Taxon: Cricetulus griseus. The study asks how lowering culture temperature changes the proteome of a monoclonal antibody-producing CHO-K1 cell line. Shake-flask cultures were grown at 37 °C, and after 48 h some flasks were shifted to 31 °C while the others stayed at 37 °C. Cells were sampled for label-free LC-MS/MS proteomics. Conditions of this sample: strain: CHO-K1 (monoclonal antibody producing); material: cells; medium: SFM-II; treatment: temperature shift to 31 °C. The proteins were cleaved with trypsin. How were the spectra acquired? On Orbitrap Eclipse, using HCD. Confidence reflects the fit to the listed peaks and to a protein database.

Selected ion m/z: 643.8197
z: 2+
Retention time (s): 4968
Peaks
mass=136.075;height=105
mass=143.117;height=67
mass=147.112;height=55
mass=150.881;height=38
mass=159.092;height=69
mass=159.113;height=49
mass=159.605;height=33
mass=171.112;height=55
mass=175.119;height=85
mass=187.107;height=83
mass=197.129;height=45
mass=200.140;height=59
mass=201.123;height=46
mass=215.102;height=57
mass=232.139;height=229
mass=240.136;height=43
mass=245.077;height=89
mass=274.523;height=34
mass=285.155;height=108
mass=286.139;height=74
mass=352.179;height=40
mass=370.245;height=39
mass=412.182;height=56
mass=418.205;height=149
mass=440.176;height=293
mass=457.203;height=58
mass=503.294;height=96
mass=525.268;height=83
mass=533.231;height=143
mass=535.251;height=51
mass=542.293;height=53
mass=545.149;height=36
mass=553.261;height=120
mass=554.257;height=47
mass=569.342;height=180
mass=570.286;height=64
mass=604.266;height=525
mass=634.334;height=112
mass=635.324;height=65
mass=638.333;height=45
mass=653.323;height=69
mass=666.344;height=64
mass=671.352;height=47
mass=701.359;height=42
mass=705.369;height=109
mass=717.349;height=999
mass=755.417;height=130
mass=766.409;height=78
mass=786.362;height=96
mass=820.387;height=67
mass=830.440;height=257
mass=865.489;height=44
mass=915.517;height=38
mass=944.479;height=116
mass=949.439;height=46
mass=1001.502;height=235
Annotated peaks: int. LG-28 143.12, int. LG 171.11, y1 175.12, y2 232.14, int. LGN 285.16, b3 286.14, y4 418.21, b5-17 440.18, b5 457.20, y5 533.23, a6 542.29, b6-17 553.26, b6 570.29, y6 604.27, b7-17 666.34, y7 717.35, y8 830.44, y9 944.48, y10 1001.50
Suggested sequence: GDLGNILADADGR
Match confidence: 99%
Modified residues: none | Chemical formula: C52H87N17O21 | Explained intensity: 60% | Bond coverage: 9 of 12 | Measured neutral mass: 1285.625 Da